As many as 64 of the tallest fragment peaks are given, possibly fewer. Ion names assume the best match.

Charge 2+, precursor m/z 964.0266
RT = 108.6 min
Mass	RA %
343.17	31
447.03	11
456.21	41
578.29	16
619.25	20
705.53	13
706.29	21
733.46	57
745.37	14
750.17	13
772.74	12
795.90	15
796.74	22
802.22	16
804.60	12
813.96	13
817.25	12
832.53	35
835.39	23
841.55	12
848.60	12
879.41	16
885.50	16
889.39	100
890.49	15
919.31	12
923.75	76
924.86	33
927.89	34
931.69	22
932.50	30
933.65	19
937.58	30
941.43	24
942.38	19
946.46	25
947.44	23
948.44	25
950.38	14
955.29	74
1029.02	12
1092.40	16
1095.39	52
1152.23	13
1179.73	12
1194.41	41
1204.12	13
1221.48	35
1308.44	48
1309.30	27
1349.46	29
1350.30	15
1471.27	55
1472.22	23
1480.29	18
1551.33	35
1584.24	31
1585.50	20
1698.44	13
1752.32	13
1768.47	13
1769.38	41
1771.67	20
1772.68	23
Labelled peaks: [(447.03, "y2"), (578.29, "y3"), (706.29, "y4"), (835.39, "y5"), (1095.39, "y7"), (1194.41, "y8"), (1308.44, "y9"), (1471.27, "y10"), (343.17, "b1"), (456.21, "b2"), (619.25, "b3"), (733.46, "b4"), (832.53, "b5"), (1092.40, "b7"), (1221.48, "b8"), (1349.46, "b9"), (817.25, "y5-H2O"), (955.29, "parent-H2O++"), (1309.30, "y9 iso1"), (1350.30, "b9 iso1"), (1472.22, "y10 iso1")]
Interpretation: (tmt)-LLYNVEMEQMAK(tmt) - almost certain, 99%
PTMs: a TMT 6/10/11-plex tag on the N-terminus and a TMT 6/10/11-plex tag on K12
Intensity explained: 41%
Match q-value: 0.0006
Species: Mus musculus
Precursor neutral mass: 1926.039 Da
Order not shown by the fragments: E6-M7, A11-K12

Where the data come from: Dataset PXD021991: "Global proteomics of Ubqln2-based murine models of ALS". Species listed for the study: Homo sapiens and Mus musculus. Recorded for this sample: material: hippocampus; tmt channels: Ubqln2 knockout and wild type littermates mixed; method: TMT10-plex SPS-MS3, Orbitrap Fusion; fraction: 1. Proteins were proteolysed with trypsin. Fragmentation technique: CID. Low-resolution MS/MS; allow 0.5 m/z on fragment masses.